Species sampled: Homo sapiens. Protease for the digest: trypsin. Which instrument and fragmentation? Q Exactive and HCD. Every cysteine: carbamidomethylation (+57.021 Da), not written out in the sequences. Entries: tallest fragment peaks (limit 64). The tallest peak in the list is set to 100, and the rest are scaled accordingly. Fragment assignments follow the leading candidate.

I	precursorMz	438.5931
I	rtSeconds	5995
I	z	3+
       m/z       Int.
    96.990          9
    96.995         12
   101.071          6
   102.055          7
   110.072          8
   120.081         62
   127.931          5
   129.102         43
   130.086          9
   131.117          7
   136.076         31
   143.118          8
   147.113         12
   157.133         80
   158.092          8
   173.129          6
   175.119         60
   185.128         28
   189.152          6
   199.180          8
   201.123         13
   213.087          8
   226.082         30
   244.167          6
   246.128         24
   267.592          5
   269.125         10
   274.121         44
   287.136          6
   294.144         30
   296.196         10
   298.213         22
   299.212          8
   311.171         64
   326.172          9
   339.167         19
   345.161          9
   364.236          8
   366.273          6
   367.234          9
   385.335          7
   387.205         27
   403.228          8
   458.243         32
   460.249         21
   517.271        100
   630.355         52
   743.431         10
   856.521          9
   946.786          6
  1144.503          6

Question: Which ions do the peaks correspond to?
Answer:
m/z 102.055: imm E
m/z 157.133: a2
m/z 158.092: y1-NH3
m/z 175.119: y1
m/z 185.128: b2
m/z 246.128: int LC-CO
m/z 274.121: int LC
m/z 287.136: y2-NH3
m/z 298.213: b3
m/z 387.205: int ILC
m/z 403.228: y3
m/z 458.243: b4
m/z 460.249: y4
m/z 517.271: y5
m/z 630.355: y6
m/z 743.431: y7
m/z 856.521: y8

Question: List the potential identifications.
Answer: {"AILCLLLGGVER": 0.99}

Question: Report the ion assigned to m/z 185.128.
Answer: The peak at m/z 185.128 is b2: the first 2 residues (AI), charge 1+.

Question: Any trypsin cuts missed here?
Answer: Zero missed sites.

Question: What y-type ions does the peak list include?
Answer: y1, y3, y4, y5, y6, y7 and y8.